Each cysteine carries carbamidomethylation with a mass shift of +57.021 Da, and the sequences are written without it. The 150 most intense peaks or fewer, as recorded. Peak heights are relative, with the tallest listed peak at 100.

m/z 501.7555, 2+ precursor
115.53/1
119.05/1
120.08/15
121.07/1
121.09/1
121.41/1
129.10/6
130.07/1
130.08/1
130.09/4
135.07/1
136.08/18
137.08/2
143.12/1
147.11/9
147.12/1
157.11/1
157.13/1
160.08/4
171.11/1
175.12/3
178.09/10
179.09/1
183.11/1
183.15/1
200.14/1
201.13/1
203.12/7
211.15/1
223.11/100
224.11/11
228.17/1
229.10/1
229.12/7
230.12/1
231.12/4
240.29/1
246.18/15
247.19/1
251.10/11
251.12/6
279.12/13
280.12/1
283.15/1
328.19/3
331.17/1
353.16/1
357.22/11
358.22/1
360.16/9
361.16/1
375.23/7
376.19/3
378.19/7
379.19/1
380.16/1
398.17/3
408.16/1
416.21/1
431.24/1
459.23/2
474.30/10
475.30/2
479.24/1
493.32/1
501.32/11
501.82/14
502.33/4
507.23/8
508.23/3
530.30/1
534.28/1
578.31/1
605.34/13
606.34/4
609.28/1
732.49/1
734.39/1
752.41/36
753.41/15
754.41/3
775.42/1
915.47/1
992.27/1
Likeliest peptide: SYFMVEVK (0.99)
PTMs: none
Chemical formula: C47H71N9O13S
Calculated mass: 1001.4892 Da
Bond coverage: 7 of 7
Source protein: Beta-Ala-His dipeptidase (CNDP1, Q96KN2)
Position in protein: 247-254
Stretches of unproven order: none
Peak identities:
m/z 120.08: F immonium
m/z 121.09: F immonium isotope
m/z 129.10: y1-H2O
m/z 130.09: y1-NH3
m/z 136.08: Y immonium
m/z 137.08: Y immonium isotope
m/z 147.11: y1
m/z 201.13: internal VE-CO
m/z 203.12: internal MV-CO
m/z 223.11: a2
m/z 224.11: a2 isotope
m/z 228.17: y2-H2O
m/z 229.12: internal VE
m/z 230.12: internal VE isotope
m/z 231.12: internal MV
m/z 246.18: y2
m/z 247.19: y2 isotope
m/z 251.10: b2
m/z 251.12: internal FM-CO
m/z 279.12: internal FM
m/z 280.12: internal FM isotope
m/z 328.19: internal VEV
m/z 357.22: y3-H2O
m/z 358.22: y3-H2O isotope
m/z 360.16: internal MVE
m/z 361.16: internal MVE isotope
m/z 375.23: y3
m/z 378.19: internal FMV
m/z 379.19: internal FMV isotope
m/z 380.16: b3-H2O
m/z 398.17: b3
m/z 459.23: internal MVEV
m/z 474.30: y4
m/z 475.30: y4 isotope
m/z 507.23: internal FMVE
m/z 508.23: internal FMVE isotope
m/z 605.34: y5
m/z 606.34: y5 isotope
m/z 734.39: y6-H2O
m/z 752.41: y6
m/z 753.41: y6 isotope
m/z 754.41: y6 2nd isotope
m/z 915.47: y7

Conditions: Origin (species): Homo sapiens. The peptide ions were fragmented by HCD.